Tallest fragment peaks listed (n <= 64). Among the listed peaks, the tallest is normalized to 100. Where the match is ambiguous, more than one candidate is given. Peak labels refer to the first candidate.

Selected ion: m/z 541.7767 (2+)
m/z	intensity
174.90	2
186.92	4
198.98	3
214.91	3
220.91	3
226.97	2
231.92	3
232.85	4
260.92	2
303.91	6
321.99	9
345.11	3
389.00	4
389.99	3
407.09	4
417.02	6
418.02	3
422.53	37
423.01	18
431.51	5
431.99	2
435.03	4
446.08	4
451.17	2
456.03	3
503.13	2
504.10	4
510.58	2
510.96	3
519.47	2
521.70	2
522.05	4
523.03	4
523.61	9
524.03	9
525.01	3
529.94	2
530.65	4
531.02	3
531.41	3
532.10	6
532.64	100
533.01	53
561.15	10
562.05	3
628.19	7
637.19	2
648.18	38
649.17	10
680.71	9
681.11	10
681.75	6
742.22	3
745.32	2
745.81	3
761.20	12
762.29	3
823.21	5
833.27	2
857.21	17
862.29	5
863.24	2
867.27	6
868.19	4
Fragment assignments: [(174.90, "y1+"), (231.92, "y2+"), (345.11, "y3+"), (446.08, "y4+"), (561.15, "y5+"), (648.18, "y6+"), (761.20, "y7+"), (862.29, "y8+"), (220.91, "b2+"), (321.99, "b3+"), (435.03, "b4+"), (522.05, "b5+"), (637.19, "b6+"), (422.53, "y8-H2O++"), (303.91, "b3-H2O+"), (417.02, "b4-H2O+"), (504.10, "b5-H2O+"), (833.27, "b8-H2O+"), (407.09, "a4+"), (532.64, "prec-H2O++"), (562.05, "y5+ isotope"), (649.17, "y6+ isotope"), (762.29, "y7+ isotope"), (863.24, "y8+ isotope")]
Best candidate: YGTLSDTIGR (confidence 0.99)
Formula: C46H75N13O17
Calculated monoisotopic mass: 1081.5404 Da
Mass error: -1.4 ppm
Intensity explained: 54%
Cleavages seen: 8 of 9
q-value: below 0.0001
Neutral mass: 1081.539 Da
Stretches of unproven order: Y1-G2

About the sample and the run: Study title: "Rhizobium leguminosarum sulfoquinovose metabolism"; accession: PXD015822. The sample comes from Rhizobium cf. leguminosarum. Whole-cell lysates in SDS buffer, acetone precipitation, urea/thiourea resuspension, TCEP reduction, chloroacetamide alkylation, overnight trypsin digestion, C18 StageTip cleanup; label-free DDA on LTQ Orbitrap Elite. Sample details: material: whole cell lysate; treatment: sulfoquinovose. The peptides come from proteins digested with trypsin. These are CID spectra acquired on LTQ Orbitrap Elite. Fragment masses are of low resolution, good to about 0.5 m/z.